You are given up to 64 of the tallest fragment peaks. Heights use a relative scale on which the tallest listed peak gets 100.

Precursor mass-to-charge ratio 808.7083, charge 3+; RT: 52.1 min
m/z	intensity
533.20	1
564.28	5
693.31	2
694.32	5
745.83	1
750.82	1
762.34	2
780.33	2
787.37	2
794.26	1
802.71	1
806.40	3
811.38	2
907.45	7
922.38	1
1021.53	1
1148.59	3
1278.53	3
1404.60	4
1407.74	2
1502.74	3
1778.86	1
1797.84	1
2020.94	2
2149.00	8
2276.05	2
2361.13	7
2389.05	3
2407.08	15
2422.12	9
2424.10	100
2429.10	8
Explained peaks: 564.28 y_4; 693.31 y_5 +E; 806.40 y_6 +L; 907.45 y_7 +T; 1148.59 y_9 +QL; 1502.74 y_12 +PQE; 2020.94 y_16; 2149.00 y_17 +Q; 533.20 b_4; 922.38 b_7 +NM(+15.99)K; 1404.60 b_11; 750.82 b_12-NH3++; 787.37 parent-CH4SO+++; 802.71 parent-H2O+++; 2424.10 parent
Top hit: M(+15.99)QQENM(+15.99)KPQEQLTLEPYER
ID confidence: 99%
Close rivals: none found
Modifications: oxidation on M1 and oxidation on M6
Calculated monoisotopic mass: 2423.1097 Da
Error: -2.7 ppm
Matched intensity: 69%
Cleavages seen: 10 of 18
From protein: rRNA 2'-O-methyltransferase fibrillarin (FBL, P22087)
Protein positions: 286-304
Protein's organism: Homo sapiens
Stretches of unproven order: M1-Q2, N5-K7, P8-E10, P16-R19

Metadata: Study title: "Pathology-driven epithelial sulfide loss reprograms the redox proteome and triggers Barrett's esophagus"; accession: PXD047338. Species: Homo sapiens. Peptides were produced with trypsin as the protease. The data come from timsTOF Pro 2.